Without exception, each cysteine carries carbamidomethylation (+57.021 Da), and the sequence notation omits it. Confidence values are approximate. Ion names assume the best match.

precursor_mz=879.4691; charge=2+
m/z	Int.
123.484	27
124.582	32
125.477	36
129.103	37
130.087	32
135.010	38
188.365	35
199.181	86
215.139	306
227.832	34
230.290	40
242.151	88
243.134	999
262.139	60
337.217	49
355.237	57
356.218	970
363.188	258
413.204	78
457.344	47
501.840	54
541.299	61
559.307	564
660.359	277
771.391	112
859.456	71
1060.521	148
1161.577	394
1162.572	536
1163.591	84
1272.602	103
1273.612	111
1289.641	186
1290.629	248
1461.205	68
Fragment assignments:
262.139  y2
363.188  y3
559.307  y5
660.359  y6
859.456  y8
1060.521  y10
1161.577  y11
1289.641  y12
243.134  b2
356.218  b3
129.103  y1-H2O
130.087  y1-NH3
541.299  y5-H2O
771.391  y7-NH3
1272.602  y12-NH3
215.139  a2
242.151  int IQ
355.237  int IIQ
413.204  int PVTD
1162.572  y11 13C
1273.612  y12-NH3 13C
Top hit: IEIIQTSNAQTPVTDK - 55% / IEILQTSNAQTPVTDK - 40%

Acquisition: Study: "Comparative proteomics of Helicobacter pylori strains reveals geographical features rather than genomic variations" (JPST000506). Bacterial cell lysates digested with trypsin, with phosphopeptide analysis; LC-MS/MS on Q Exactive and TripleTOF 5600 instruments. Experimental condition: organism: Helicobacter pylori. Digestion of the proteins employed trypsin.